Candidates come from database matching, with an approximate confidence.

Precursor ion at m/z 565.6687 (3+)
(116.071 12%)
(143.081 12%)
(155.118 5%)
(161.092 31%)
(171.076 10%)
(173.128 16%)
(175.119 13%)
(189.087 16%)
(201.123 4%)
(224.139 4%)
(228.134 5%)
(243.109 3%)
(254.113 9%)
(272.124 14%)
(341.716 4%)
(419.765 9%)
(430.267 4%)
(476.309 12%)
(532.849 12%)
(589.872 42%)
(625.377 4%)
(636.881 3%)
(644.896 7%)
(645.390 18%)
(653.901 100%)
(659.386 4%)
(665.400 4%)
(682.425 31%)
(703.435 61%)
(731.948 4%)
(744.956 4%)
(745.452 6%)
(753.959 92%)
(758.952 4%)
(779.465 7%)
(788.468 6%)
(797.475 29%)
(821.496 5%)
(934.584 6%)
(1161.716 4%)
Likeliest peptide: TSTVQNLLRPPIISR (prob. 99%)
PTMs: none | Elemental formula: C74H131N23O22 | Matched intensity: 89% | Source protein: Retinoschisin (RS1, F1MPS1) | Position in protein: 183-197 | Residues whose order the peaks leave open: P10-S14
Peak annotations:
(116.071 12%) ?
(143.081 12%) ?
(155.118 5%) ?
(161.092 31%) a2
(171.076 10%) b2-H2O
(173.128 16%) internal TV-CO
(175.119 13%) y1
(189.087 16%) b2
(201.123 4%) internal TV
(224.139 4%) ?
(228.134 5%) internal VQ
(243.109 3%) internal QN
(254.113 9%) ?
(272.124 14%) b3-H2O
(341.716 4%) y6^2
(419.765 9%) y7^2
(430.267 4%) ?
(476.309 12%) y8^2
(532.849 12%) y9^2
(589.872 42%) y10^2
(625.377 4%) ?
(636.881 3%) ?
(644.896 7%) y11-H2O^2
(645.390 18%) y11-NH3^2
(653.901 100%) y11^2
(659.386 4%) ?
(665.400 4%) y6-NH3
(682.425 31%) y6
(703.435 61%) y12^2
(731.948 4%) ?
(744.956 4%) y13-H2O^2
(745.452 6%) y13-NH3^2
(753.959 92%) y13^2
(758.952 4%) ?
(779.465 7%) ?
(788.468 6%) y14-H2O^2
(797.475 29%) y14^2
(821.496 5%) y7-NH3
(934.584 6%) y8-NH3
(1161.716 4%) y10-NH3

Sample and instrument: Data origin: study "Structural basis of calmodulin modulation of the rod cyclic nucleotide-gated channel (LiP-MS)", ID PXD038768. Species sampled: Bos taurus. Recorded for this sample: material: rod outer segment membranes. Digestion: trypsin. Instrument: Orbitrap Exploris 480; fragmentation: HCD.